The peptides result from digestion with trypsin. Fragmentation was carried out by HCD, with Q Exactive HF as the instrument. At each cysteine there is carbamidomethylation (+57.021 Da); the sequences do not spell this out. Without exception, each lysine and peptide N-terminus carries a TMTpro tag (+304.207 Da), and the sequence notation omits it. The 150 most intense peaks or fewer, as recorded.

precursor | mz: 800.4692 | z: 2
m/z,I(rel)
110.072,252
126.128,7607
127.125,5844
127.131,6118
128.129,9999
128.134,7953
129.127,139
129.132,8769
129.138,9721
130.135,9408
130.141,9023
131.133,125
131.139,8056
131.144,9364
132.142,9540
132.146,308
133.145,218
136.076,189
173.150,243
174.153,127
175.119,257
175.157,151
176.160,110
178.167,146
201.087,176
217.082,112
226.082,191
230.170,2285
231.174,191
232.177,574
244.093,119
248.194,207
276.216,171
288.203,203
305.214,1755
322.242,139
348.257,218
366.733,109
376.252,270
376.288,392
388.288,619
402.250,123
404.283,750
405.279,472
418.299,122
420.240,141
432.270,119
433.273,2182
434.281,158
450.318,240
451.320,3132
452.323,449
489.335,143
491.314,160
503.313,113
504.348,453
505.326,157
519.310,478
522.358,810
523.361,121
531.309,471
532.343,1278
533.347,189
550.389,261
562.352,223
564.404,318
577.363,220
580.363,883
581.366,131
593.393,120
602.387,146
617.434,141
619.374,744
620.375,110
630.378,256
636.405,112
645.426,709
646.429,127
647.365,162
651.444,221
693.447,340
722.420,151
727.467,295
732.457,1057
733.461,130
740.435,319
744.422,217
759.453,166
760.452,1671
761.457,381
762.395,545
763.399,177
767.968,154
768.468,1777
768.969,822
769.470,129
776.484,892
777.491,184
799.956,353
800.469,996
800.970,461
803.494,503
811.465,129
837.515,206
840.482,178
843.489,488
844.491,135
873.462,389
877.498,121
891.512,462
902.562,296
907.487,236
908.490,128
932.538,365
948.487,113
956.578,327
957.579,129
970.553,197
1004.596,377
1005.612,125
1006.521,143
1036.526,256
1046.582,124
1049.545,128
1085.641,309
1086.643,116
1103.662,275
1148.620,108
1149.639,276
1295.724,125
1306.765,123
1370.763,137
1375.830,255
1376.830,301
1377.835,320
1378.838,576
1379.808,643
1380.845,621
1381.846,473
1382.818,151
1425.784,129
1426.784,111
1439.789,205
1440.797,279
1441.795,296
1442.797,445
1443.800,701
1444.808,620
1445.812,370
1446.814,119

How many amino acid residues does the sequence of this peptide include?
It contains 8 residues.

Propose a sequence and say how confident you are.
QVLDM(ox)IEK
ID confidence: 99%

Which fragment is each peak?
- y1 +K, 451.320
- y2 +E, 580.363
- y3 +I, 693.447
- y4 +M(ox), 840.482
- b1 +Q, 433.273
- b2 +V, 532.343
- b3 +L, 645.426
- b4 +D, 760.452
- b5 +M(ox), 907.487
- y2-H2O, 562.352
- y4-CH4SO, 776.484
- y5-CH4SO, 891.512
- y6-CH4SO, 1004.596
- y7-CH4SO, 1103.662
- b5-CH4SO, 843.489
- b6-CH4SO, 956.578
- a1, 405.279
- a2, 504.348
- a3, 617.434
- a4, 732.457
- p-CH4SO^2, 768.468
- p^2, 800.469
- cleaved tag, 305.214
- reporter, 126.128
- reporter, 127.125
- reporter, 127.131
- reporter, 128.129
- reporter, 128.134
- reporter, 129.127
- reporter, 129.132
- reporter, 129.138
- reporter, 130.135
- reporter, 130.141
- reporter, 131.133
- reporter, 131.139
- reporter, 131.144
- reporter, 132.142
- reporter, 132.146
- reporter, 133.145
- b1 M+1, 434.281
- y1 M+1, 452.323
- b2 M+1, 533.347
- y2 M+1, 581.366
- b3 M+1, 646.429
- a4 M+1, 733.461
- b4 M+1, 761.457
- p-CH4SO^2 M+1, 768.969
- p-CH4SO^2 M+2, 769.470
- y4-CH4SO M+1, 777.491
- p^2 M+1, 800.970
- b5-CH4SO M+1, 844.491
- b5 M+1, 908.490
- b6-CH4SO M+1, 957.579

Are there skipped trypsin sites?
No missed cleavages.

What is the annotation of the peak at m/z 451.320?
Ion: y1. m/z: 451.320. Corresponds to the last residue (K), charge 1+.